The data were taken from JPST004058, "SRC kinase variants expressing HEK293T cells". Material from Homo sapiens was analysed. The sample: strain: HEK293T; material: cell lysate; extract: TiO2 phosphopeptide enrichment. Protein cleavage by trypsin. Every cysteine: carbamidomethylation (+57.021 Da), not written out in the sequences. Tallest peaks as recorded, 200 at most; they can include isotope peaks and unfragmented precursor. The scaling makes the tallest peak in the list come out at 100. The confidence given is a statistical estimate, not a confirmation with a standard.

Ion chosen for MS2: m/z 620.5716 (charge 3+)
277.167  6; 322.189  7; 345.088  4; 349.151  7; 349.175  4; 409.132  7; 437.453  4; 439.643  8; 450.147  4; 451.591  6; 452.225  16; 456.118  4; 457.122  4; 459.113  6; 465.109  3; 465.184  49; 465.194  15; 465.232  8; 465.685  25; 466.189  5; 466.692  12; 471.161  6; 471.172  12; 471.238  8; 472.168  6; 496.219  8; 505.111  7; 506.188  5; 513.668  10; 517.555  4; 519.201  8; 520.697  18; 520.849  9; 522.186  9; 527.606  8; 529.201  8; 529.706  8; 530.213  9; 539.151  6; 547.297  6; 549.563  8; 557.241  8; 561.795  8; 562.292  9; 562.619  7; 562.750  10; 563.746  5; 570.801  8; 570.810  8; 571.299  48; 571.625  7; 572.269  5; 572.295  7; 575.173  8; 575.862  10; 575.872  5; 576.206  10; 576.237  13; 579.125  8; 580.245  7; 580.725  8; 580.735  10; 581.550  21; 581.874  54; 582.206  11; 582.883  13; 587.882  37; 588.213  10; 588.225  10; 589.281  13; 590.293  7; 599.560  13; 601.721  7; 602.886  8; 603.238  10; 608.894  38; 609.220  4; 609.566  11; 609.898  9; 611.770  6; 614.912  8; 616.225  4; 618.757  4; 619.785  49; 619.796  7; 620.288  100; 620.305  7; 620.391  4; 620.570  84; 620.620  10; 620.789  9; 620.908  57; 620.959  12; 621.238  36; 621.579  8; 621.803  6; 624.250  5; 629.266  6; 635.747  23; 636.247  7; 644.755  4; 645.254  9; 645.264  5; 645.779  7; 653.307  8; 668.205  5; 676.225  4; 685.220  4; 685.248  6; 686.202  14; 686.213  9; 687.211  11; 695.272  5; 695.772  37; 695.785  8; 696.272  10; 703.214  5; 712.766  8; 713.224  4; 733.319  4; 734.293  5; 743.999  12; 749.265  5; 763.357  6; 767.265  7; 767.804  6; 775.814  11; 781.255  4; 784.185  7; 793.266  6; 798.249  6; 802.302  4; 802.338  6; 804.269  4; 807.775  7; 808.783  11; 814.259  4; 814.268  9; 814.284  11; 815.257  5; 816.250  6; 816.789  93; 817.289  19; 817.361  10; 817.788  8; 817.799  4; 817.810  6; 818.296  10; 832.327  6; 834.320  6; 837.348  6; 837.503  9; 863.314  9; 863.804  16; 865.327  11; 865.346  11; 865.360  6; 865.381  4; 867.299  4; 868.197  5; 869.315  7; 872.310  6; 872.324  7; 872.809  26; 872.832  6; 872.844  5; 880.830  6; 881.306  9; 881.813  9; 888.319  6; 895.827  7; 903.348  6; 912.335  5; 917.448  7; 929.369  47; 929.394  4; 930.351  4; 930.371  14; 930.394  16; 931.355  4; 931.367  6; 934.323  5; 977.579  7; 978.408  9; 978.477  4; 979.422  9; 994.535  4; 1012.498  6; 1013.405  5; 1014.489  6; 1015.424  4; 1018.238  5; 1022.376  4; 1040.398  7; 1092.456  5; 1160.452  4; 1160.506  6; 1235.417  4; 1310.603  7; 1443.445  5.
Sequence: VQY[Phospho]TETEPY[Phospho]HNYR
Chance of being right: 0.70
Other candidates: VQYTET[Phospho]EPY[Phospho]HNYR, probability 0.25
From protein: Zinc finger CCCH domain-containing protein 18 (ZC3H18, Q86VM9); Protein positions: 390-402; Organism: Homo sapiens; Measured neutral mass: 1858.693 Da
Peak labels (best match):
452.225	y(3)
465.184	y(6)++
465.685	y(6)++ isotope
466.189	y(6)++ 2nd isotope
471.161	b(3)
520.697	y(7)-H2O++
575.173	int. Y[Phospho]TET
589.281	y(4)
620.570	precursor+++
620.908	precursor+++ isotope
621.238	precursor+++ 2nd isotope
635.747	y(9)-H2O++
636.247	y(9)-H2O++ isotope
644.755	y(9)++
695.272	y(10)++
802.302	b(6)
807.775	y(11)-H2O++
816.789	y(11)++
817.289	y(11)++ isotope
817.788	y(11)++ 2nd isotope
818.296	y(11)++ 3rd isotope
832.327	y(5)
872.310	y(12)-NH3++
880.830	y(12)++
903.348	a(7)
912.335	y(6)-NH3
929.369	y(6)
930.351	precursor++
930.371	y(6) isotope
931.355	b(7)
931.367	y(6) 2nd isotope
1040.398	y(7)-H2O